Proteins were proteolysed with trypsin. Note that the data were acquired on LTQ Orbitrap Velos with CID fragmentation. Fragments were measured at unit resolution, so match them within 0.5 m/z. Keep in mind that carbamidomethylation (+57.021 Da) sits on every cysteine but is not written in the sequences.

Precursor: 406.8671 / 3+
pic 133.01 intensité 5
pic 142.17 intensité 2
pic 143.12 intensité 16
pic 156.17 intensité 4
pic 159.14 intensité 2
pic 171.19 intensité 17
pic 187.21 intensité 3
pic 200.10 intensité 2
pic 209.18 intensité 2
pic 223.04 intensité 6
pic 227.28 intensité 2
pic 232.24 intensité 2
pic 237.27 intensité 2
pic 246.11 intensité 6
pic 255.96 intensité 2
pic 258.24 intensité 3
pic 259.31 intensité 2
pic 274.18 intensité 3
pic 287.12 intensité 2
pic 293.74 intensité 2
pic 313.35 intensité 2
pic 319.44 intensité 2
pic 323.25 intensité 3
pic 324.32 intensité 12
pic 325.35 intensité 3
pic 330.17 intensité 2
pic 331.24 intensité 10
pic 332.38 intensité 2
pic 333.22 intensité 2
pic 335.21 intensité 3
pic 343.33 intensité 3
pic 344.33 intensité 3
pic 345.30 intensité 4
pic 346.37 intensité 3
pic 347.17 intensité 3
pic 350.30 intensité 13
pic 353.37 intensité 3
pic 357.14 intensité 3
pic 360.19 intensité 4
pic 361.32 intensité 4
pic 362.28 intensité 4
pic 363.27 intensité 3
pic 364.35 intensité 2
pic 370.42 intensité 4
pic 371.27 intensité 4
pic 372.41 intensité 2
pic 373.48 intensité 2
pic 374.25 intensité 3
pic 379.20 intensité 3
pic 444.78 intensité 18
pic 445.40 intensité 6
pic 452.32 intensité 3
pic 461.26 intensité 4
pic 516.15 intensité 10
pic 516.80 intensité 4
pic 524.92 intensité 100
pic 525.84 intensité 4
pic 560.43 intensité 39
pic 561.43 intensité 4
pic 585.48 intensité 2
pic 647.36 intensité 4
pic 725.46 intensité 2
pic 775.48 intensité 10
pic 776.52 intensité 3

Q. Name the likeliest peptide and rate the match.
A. VACIGAWHPAH (confidence 0.99)

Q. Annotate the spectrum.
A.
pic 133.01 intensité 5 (unknown)
pic 142.17 intensité 2 (unknown)
pic 143.12 intensité 16 (a2)
pic 156.17 intensité 4 (y1)
pic 159.14 intensité 2 (immonium W)
pic 171.19 intensité 17 (b2)
pic 187.21 intensité 3 (unknown)
pic 200.10 intensité 2 (unknown)
pic 209.18 intensité 2 (unknown)
pic 223.04 intensité 6 (unknown)
pic 227.28 intensité 2 (unknown)
pic 232.24 intensité 2 (unknown)
pic 237.27 intensité 2 (unknown)
pic 246.11 intensité 6 (unknown)
pic 255.96 intensité 2 (unknown)
pic 258.24 intensité 3 (unknown)
pic 259.31 intensité 2 (unknown)
pic 274.18 intensité 3 (unknown)
pic 287.12 intensité 2 (unknown)
pic 293.74 intensité 2 (unknown)
pic 313.35 intensité 2 (unknown)
pic 319.44 intensité 2 (unknown)
pic 323.25 intensité 3 (unknown)
pic 324.32 intensité 12 (y3 or y5^2+)
pic 325.35 intensité 3 (unknown)
pic 330.17 intensité 2 (unknown)
pic 331.24 intensité 10 (b3)
pic 332.38 intensité 2 (unknown)
pic 333.22 intensité 2 (unknown)
pic 335.21 intensité 3 (unknown)
pic 343.33 intensité 3 (unknown)
pic 344.33 intensité 3 (unknown)
pic 345.30 intensité 4 (unknown)
pic 346.37 intensité 3 (unknown)
pic 347.17 intensité 3 (unknown)
pic 350.30 intensité 13 (y9^3+)
pic 353.37 intensité 3 (unknown)
pic 357.14 intensité 3 (unknown)
pic 360.19 intensité 4 (unknown)
pic 361.32 intensité 4 (unknown)
pic 362.28 intensité 4 (unknown)
pic 363.27 intensité 3 (unknown)
pic 364.35 intensité 2 (unknown)
pic 370.42 intensité 4 (unknown)
pic 371.27 intensité 4 (unknown)
pic 372.41 intensité 2 (unknown)
pic 373.48 intensité 2 (unknown)
pic 374.25 intensité 3 (unknown)
pic 379.20 intensité 3 (unknown)
pic 444.78 intensité 18 (y8^2+)
pic 445.40 intensité 6 (unknown)
pic 452.32 intensité 3 (unknown)
pic 461.26 intensité 4 (y4)
pic 516.15 intensité 10 (unknown)
pic 516.80 intensité 4 (unknown)
pic 524.92 intensité 100 (y9^2+)
pic 525.84 intensité 4 (unknown)
pic 560.43 intensité 39 (y10^2+)
pic 561.43 intensité 4 (unknown)
pic 585.48 intensité 2 (unknown)
pic 647.36 intensité 4 (y5)
pic 725.46 intensité 2 (unknown)
pic 775.48 intensité 10 (y7)
pic 776.52 intensité 3 (y7 iso1)

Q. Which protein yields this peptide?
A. Large ribosomal subunit protein uL3 (RPL3, P14126), residues 249 to 259.